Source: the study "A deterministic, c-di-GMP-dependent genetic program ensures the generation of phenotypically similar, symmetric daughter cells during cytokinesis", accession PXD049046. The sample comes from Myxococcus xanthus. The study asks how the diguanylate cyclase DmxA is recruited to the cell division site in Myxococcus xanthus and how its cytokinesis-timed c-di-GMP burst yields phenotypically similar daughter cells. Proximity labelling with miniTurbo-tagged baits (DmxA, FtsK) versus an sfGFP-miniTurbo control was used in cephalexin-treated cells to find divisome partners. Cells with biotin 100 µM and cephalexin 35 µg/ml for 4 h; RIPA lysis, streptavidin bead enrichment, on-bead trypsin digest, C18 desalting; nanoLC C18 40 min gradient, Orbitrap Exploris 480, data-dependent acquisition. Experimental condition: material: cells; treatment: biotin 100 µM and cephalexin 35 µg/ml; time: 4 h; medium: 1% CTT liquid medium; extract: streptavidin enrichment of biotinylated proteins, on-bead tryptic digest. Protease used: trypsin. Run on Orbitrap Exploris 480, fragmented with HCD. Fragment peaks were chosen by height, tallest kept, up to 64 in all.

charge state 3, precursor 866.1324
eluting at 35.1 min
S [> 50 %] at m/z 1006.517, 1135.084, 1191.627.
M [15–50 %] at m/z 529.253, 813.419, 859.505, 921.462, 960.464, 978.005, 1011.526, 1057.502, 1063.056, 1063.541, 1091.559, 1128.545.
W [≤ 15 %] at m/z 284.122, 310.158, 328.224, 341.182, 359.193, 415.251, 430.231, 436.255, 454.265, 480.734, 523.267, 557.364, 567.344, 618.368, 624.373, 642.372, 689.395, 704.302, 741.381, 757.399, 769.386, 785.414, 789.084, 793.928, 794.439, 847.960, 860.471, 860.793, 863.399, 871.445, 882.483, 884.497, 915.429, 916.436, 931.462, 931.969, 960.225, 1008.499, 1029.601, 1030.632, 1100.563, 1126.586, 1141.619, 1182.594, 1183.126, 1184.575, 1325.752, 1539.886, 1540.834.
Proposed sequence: TLLSGLGITDLRLDAPPPQDNSFR (prob. 99%)
Modified residues: none | Molecular formula: C114H186N32O37 | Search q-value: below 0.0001 | From protein: Ankyrin repeat protein (MXAN_0285, Q1DFK8) | Residues: 106-129 | Organism: Myxococcus xanthus
Ions assigned:
ion	m/z
y21++	1135.08
y18++	1006.52
y22++	1191.63
y20++	1091.56
y14++	813.42
y16++	921.46
y9++	529.25
y19++	1063.06
y10+	1128.55
y8+	960.46
y9+	1057.50
y17++	978.01
parent-NH3+++	860.47
b3+	328.22
y4+	523.27
y7+	863.40
y21-NH3++	1126.59
y22-NH3++	1183.13
b15+	1539.89
b5-H2O+	454.27
DAP internal	284.12
b6-H2O+	567.34
b7-H2O+	624.37
b4+	415.25
b7+	642.37
y8++	480.73